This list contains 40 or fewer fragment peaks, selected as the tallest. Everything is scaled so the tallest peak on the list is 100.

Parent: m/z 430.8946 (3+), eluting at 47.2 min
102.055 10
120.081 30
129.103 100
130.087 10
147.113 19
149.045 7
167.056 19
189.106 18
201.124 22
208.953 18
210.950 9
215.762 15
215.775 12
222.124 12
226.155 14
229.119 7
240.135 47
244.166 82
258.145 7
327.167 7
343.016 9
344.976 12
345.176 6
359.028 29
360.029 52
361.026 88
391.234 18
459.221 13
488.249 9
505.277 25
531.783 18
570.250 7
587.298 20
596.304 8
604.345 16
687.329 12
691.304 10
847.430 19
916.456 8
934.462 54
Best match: VEKSGGEVNFPK
Assignment confidence: high
PTMs: none
Monoisotopic mass: 1289.6616 Da
Matched intensity: 65%
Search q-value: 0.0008
From protein: At3g63160 (OEP6, Q9M1X3)
Location: 2-13
Organism: Arabidopsis thaliana
Neutral mass: 1289.662 Da
Order not fixed by the main ion series: G5-E7
Marked peaks: 102.055: imm(E), 120.081: imm(F), 129.103: y(1)-H2O, 130.087: y(1)-NH3, 147.113: y(1), 201.124: a(2), 226.155: y(2)-H2O, 229.119: b(2), 240.135: int EK-H2O, 244.166: y(2), 258.145: int EK, 327.167: int EKS-H2O, 345.176: int EKS, 391.234: y(3), 459.221: y(9)-NH3++, 488.249: y(4)-NH3, 505.277: y(4), 531.783: y(10)++, 587.298: y(11)-H2O++, 596.304: y(11)++, 604.345: y(5), 687.329: b(7), 847.430: y(8), 916.456: y(9)-H2O, 934.462: y(9)

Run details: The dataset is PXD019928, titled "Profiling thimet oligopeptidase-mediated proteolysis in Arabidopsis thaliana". The analysed material came from Arabidopsis thaliana. Sample details: strain: Col-0; material: leaf (rosette); genotype: wild type; time: 6 weeks; extract: TCA/acetone extract, SCX peptide enrichment. The proteins underwent trypsin digestion. Measured on Q Exactive HF-X.